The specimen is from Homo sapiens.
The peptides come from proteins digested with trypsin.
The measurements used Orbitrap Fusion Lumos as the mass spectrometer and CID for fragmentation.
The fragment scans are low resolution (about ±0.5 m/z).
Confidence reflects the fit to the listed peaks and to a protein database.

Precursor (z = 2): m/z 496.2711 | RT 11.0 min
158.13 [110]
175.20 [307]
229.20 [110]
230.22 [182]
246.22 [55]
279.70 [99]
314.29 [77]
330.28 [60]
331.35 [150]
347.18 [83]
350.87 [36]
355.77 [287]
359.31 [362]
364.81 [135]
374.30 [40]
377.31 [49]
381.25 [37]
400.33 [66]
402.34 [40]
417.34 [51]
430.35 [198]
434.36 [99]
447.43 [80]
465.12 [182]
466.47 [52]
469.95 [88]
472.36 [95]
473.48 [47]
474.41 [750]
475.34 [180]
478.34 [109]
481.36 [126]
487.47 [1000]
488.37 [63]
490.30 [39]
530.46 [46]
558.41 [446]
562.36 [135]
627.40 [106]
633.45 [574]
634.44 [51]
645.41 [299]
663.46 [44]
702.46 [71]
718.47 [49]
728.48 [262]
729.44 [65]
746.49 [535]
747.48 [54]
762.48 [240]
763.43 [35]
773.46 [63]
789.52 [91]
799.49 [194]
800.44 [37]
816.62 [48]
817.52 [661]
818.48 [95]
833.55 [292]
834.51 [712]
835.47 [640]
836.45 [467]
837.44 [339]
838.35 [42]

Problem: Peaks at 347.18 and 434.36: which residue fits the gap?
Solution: Measured gap 87.18 versus residue mass 87.03: a match to serine (S).

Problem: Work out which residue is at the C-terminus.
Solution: Arginine (R)

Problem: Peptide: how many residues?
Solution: Length: 7 residues.

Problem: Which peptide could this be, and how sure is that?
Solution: (+229.16)-EAQSTAR
Posterior probability: 99%

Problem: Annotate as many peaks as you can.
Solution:
  175.20 y1
  246.22 y2
  347.18 y3
  434.36 y4
  562.36 y5
  633.45 y6
  359.31 b1
  430.35 b2
  558.41 b3
  645.41 b4
  746.49 b5
  817.52 b6
  158.13 y1-NH3
  229.20 y2-NH3
  330.28 y3-NH3
  417.34 y4-NH3
  627.40 b4-H2O
  728.48 b5-H2O
  799.49 b6-H2O
  331.35 a1
  402.34 a2
  530.46 a3
  718.47 a5
  789.52 a6
  487.47 precursor-H2O++
  634.44 y6 M+1
  747.48 b5 M+1
  818.48 b6 M+1

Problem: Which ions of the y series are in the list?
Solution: y1, y2, y3, y4, y5 and y6.

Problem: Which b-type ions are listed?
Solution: b1, b2, b3, b4, b5 and b6.